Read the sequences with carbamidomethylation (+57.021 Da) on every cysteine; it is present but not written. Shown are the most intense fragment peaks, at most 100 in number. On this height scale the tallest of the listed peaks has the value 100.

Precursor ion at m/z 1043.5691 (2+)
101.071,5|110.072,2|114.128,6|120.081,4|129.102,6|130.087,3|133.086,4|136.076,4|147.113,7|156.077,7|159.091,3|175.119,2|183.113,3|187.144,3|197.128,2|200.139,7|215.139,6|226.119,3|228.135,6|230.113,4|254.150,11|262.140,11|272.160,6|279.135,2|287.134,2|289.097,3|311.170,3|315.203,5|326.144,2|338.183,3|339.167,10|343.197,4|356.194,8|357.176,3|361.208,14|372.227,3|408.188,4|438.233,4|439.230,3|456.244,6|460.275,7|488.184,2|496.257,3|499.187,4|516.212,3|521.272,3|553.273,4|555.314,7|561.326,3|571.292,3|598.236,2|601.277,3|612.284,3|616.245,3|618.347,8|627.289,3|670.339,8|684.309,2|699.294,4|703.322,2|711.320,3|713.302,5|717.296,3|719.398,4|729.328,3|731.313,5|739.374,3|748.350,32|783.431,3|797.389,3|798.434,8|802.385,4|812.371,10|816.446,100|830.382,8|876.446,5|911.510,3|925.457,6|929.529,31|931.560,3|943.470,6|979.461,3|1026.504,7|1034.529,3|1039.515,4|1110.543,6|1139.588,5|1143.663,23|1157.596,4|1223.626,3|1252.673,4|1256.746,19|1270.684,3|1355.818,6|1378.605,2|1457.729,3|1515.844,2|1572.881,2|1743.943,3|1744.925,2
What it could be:
1. LTGAGGGGCVLTLLPTGTVVDK | very high
PTMs: only the fixed ones | Chemical formula: C90H156N24O30S | Error: +4.6 ppm | Bond coverage: 16 of 21 | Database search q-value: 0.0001 | Neutral mass: 2085.124 Da
Peak annotations: y1-18 129.102, y1-17 130.087, y1 147.113, a2 187.144, b2-18 197.128, b2 215.139, int TGA 230.113, b3-18 254.150, y2 262.140, b3 272.160, int TGAG 287.134, a4 315.203, b4 343.197, int PTGT 357.176, y3 361.208, b6-18 439.230, int PTGTV 456.244, y4 460.275, b8-18 553.273, int PTGTVV 555.314, y5 561.326, y6 618.347, a9 703.322, b9-18 713.302, y7 719.398, b9 731.313, y8-18 798.434, a10 802.385, b10-18 812.371, y8 816.446, b10 830.382, b11-18 925.457, y9 929.529, b11 943.470, b12-18 1026.504, b13-18 1139.588, y11 1143.663, b13 1157.596, b14-18 1252.673, y12 1256.746, b14 1270.684, y13 1355.818, y14 1515.844, y18 1743.943

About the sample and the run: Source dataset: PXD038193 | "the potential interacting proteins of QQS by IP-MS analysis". The sample comes from Arabidopsis thaliana. Digestion of the proteins employed trypsin. Which instrument and fragmentation? LTQ and HCD.